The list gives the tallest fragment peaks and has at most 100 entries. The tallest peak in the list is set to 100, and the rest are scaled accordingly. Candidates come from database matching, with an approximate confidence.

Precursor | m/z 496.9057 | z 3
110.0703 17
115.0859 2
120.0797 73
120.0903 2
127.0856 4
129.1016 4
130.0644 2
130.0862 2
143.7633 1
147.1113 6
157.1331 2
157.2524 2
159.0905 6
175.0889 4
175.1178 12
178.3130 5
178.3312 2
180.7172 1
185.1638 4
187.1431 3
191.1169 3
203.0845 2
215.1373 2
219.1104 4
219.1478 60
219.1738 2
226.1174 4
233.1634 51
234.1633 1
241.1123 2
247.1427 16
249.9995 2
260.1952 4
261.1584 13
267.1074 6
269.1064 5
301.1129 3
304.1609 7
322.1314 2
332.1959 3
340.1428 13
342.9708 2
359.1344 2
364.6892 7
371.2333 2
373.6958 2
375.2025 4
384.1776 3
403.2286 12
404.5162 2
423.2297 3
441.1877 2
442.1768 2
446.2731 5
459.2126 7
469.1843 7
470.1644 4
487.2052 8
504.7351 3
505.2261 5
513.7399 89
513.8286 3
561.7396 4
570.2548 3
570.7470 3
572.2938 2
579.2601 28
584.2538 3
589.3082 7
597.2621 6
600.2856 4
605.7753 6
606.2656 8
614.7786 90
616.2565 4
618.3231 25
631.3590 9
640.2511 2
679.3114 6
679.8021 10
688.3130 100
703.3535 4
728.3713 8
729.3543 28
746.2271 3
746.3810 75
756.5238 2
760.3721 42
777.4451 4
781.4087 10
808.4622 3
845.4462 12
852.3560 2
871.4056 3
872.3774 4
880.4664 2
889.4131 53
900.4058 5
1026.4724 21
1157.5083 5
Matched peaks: 175.1178 y1, 304.1609 y2, 403.2286 y3, 589.3082 y4, 703.3535 y5, 760.3721 y6, 889.4131 y7, 1026.4724 y8, 513.7399 y8++, 1157.5083 y9, 579.2601 y9++, 614.7786 y10++, 688.3130 y11++, 459.2126 y11+++, 261.1584 b2, 332.1959 b3, 900.4058 b8, 871.4056 y7-H2O, 504.7351 y8-H2O++, 505.2261 y8-NH3++, 570.2548 y9-H2O++, 570.7470 y9-NH3++, 605.7753 y10-H2O++, 606.2656 y10-NH3++, 679.3114 y11-H2O++, 679.8021 y11-NH3++, 233.1634 a2, 175.0889 int. AM-CO, 191.1169 int. FA-CO, 203.0845 int. AM, 219.1104 int. FA, 241.1123 int. MH-CO, 267.1074 int. HE, 269.1064 int. MH, 301.1129 int. EGN, 340.1428 int. AMH, 469.1843 int. AMHE, 110.0703 immonium H, 120.0797 immonium F, 159.0905 immonium W
Potential peptides:
  LFAMHEGNWVER	99%
Mods: none | Precursor mass error: -1.8 ppm | Intensity explained: 65% | Cleavages seen: 11 of 11

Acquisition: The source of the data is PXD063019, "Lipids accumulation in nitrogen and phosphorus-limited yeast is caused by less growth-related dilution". Species in the dataset: Yarrowia lipolytica and Rhodotorula toruloides. Recorded for this sample: strain: IFO0880; material: cells; method: label-free data-dependent acquisition, Orbitrap Fusion Lumos. The proteins had been digested by trypsin. The method of fragmentation was HCD.